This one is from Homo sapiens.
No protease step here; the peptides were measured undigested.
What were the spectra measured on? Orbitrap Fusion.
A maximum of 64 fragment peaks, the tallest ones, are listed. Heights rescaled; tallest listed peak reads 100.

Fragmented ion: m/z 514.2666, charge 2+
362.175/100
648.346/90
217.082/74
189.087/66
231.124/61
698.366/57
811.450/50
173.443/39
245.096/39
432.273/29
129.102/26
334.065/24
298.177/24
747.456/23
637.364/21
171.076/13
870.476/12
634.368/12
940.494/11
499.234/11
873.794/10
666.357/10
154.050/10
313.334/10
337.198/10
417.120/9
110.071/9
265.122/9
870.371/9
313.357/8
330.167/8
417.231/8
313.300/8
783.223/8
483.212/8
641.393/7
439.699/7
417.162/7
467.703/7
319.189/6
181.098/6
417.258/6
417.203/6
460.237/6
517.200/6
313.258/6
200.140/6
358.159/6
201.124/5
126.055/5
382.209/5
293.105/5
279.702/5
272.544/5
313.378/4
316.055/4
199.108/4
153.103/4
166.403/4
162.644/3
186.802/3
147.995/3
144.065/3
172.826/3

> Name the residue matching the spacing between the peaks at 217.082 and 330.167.
It works out to 113.085, which fits leucine or isoleucine (L/I) (residue mass 113.084).

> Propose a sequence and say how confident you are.
SELAKHPM(+15.99)V, probability 99%

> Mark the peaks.
m/z 362.175: y3
m/z 648.346: b6-H2O
m/z 217.082: b2
m/z 189.087: a2
m/z 698.366: y6
m/z 811.450: y7
m/z 245.096: int. PM(+15.99)
m/z 298.177: y3-CH4SO
m/z 747.456: y7-CH4SO
m/z 634.368: y6-CH4SO
m/z 940.494: y8
m/z 499.234: y4
m/z 666.357: b6
m/z 337.198: int. AKH
m/z 110.071: Imm-H
m/z 265.122: y2
m/z 330.167: b3
m/z 200.140: int. AK
m/z 201.124: y2-CH4SO
m/z 382.209: b7++